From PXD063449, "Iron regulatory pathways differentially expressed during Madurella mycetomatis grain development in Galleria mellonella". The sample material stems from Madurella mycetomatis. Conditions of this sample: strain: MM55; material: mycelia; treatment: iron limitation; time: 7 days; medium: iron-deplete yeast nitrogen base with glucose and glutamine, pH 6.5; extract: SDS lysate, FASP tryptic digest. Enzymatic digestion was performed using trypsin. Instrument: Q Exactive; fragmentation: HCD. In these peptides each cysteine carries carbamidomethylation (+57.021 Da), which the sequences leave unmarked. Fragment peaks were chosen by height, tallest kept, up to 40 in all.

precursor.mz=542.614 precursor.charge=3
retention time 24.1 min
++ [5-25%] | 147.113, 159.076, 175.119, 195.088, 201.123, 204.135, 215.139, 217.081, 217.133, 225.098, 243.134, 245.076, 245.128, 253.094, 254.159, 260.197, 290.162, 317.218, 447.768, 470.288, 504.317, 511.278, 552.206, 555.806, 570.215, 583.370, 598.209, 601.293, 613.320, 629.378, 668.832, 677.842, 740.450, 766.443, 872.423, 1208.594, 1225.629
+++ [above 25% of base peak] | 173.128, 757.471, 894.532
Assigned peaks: {"147.11": "y1", "260.20": "y2", "204.14": "y3^2", "504.32": "y4", "757.47": "y6", "894.53": "y7", "447.77": "y7^2", "555.81": "y9^2", "1225.63": "y10", "613.32": "y10^2", "677.84": "y11^2", "159.08": "b2", "740.45": "y6-17", "668.83": "y11-18^2", "173.13": "internal-SL-28", "201.12": "internal-SL", "215.14": "internal-LE-28", "217.08": "internal-DT", "217.13": "internal-PF-28", "225.10": "internal-DH-28", "243.13": "internal-LE", "245.08": "internal-ED", "245.13": "internal-PF", "253.09": "internal-DH", "254.16": "internal-PR"}
First choice: ASLEDTDHPRPFIK
Estimated confidence: confident
Monoisotopic mass: 1624.8209 Da; Explained intensity: 77%; Protein's organism: Madurella mycetomatis; Measured neutral mass: 1624.820 Da